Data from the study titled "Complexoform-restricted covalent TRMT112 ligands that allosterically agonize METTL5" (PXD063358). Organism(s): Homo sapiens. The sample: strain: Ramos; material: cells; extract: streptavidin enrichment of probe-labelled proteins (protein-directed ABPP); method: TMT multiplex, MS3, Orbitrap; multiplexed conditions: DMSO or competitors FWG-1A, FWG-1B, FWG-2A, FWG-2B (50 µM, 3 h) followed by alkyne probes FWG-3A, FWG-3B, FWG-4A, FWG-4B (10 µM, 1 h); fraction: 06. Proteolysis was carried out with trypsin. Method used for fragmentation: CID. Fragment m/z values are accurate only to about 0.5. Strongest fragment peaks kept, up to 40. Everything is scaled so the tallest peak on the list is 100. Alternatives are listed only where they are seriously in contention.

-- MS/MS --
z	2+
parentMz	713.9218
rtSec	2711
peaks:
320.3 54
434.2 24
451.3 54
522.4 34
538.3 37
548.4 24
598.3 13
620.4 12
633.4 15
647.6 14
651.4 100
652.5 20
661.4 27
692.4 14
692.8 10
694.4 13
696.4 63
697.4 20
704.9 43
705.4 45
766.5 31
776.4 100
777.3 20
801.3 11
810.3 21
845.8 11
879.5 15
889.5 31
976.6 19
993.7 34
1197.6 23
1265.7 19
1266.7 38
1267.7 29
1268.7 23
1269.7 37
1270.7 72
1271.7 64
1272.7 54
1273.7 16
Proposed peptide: (tmtpro)-ENIDLSK(tmtpro)
ID confidence: 65%
Could also be: (tmtpro)-ENLDLSK(tmtpro) [30%]
The sequence fits with Ile and with Leu.
Observed mass: 1425.829 Da
Labelled peaks (best match): 451.3 is y(1), 538.3 is y(2), 651.4 is y(3), 766.5 is y(4), 879.5 is y(5), 993.7 is y(6), 434.2 is b(1), 548.4 is b(2), 661.4 is b(3), 776.4 is b(4), 889.5 is b(5), 976.6 is b(6), 633.4 is a(3) or y(3)-H2O, 705.4 is precursor-H2O++, 652.5 is y(3) 13C, 777.3 is b(4) 13C